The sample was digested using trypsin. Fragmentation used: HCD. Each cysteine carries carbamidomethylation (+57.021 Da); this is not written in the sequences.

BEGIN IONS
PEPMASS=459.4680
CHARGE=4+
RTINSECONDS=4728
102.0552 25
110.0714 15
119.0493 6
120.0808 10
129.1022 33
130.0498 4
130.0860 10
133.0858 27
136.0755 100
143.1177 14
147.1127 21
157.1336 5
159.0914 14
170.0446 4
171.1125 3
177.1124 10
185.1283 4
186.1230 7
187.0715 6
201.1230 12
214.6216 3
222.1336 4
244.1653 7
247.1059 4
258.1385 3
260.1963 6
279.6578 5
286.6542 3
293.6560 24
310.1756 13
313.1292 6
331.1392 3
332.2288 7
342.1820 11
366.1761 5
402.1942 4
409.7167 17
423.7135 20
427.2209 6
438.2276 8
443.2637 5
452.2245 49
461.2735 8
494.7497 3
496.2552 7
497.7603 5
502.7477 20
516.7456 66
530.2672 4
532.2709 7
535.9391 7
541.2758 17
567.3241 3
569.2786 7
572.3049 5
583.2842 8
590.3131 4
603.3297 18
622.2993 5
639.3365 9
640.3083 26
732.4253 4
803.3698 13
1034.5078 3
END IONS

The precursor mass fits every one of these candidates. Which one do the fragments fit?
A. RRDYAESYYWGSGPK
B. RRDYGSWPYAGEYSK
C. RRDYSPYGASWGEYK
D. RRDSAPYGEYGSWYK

D, which is RRDSAPYGEYGSWYK.

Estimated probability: 99%
Fragment ions: E immonium = 102.0552 | y1-H2O = 129.1022 | y1-NH3 = 130.0860 | Y immonium = 136.0755 | y1 = 147.1127 | W immonium = 159.0914 | internal-GE = 187.0715 | b3 2+ = 214.6216 | b4 2+ = 258.1385 | b5 2+ = 293.6560 | y2 = 310.1756 | internal-GSW-H2O = 313.1292 | internal-GSW = 331.1392 | b6 2+ = 342.1820 | b7 2+ = 423.7135 | b8 2+ = 452.2245 | y3 = 496.2552 | b9 2+ = 516.7456 | b5-NH3 = 569.2786 | y4 = 583.2842 | y5-H2O = 622.2993 | y5 = 640.3083 | y6 = 803.3698